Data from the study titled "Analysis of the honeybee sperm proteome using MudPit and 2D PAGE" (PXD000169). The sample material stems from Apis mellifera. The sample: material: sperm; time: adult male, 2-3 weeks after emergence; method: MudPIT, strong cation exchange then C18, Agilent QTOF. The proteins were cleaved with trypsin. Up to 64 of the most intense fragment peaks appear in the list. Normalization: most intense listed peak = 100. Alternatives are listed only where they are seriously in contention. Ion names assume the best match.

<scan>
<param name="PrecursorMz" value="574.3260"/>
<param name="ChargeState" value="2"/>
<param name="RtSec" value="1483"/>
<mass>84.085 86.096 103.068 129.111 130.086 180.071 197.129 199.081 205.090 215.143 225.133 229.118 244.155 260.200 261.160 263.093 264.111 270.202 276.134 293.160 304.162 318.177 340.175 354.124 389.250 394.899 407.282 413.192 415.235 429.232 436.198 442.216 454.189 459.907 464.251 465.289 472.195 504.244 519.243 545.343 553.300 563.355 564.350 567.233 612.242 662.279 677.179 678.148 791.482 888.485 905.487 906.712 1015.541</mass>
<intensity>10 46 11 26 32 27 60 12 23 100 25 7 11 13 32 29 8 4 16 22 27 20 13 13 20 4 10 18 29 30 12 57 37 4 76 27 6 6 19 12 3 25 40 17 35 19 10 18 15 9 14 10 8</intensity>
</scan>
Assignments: 86.096: immonium L/I, 130.086: y1-17, 215.143: a2, 260.200: y2, 304.162: int(VGF), 318.177: int(GFL), 389.250: y3-18, 454.189: b4-18, 472.195: b4, 563.355: y5, 791.482: y7, 888.485: y8-17, 905.487: y8
Best hit: EINDIVGFLK (90%)
Calculated monoisotopic mass: 1146.6285 Da | Intensity explained: 31% | Protein's organism: Apis mellifera | Specificity: one end was not made by the enzyme | Order not fixed by the main ion series: E1-I2, V6-F8, L9-K10